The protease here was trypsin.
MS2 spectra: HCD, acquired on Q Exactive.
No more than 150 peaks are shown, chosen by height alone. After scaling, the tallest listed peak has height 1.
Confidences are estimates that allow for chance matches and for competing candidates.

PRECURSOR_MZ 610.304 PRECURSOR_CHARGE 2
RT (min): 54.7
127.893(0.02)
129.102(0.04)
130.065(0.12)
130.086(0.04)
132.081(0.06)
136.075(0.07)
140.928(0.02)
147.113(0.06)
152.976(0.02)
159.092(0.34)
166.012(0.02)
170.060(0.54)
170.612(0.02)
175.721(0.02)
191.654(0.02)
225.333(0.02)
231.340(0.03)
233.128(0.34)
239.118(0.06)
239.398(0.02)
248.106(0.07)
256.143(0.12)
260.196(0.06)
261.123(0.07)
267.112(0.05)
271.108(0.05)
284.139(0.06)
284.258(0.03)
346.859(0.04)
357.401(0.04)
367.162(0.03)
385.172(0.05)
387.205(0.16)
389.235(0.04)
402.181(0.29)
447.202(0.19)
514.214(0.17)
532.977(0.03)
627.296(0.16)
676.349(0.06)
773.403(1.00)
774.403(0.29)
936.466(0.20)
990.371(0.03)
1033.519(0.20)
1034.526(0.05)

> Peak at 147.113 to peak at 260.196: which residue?
The peaks are 113.083 apart, matching leucine or isoleucine (L/I) with residue mass 113.084.

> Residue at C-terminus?
The residue is lysine (K).

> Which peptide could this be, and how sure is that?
{"WPYPGTEEIK": 0.99}

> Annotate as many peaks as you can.
y1-H2O = 129.10, y1-NH3 = 130.09, imm Y = 136.08, y1 = 147.11, imm W = 159.09, internal PY-CO = 233.13, a2 = 256.14, y2 = 260.20, internal PY = 261.12, b2 = 284.14, internal PGTE = 385.17, y7++ = 387.21, y3 = 389.24, b3 = 447.20, internal PGTEE = 514.21, internal PGTEEI = 627.30, y6 = 676.35, y7 = 773.40, y7 iso1 = 774.40, y8 = 936.47, y9 = 1033.52, y9 iso1 = 1034.53

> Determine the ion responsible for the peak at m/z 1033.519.
The peak at m/z 1033.519 comes from y9, that is, the last 9 residues (PYPGTEEIK), charge 1+.

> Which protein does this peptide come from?
Histidine kinase (THSYN_07935, A0A2K8U5M2), residues 120 to 129.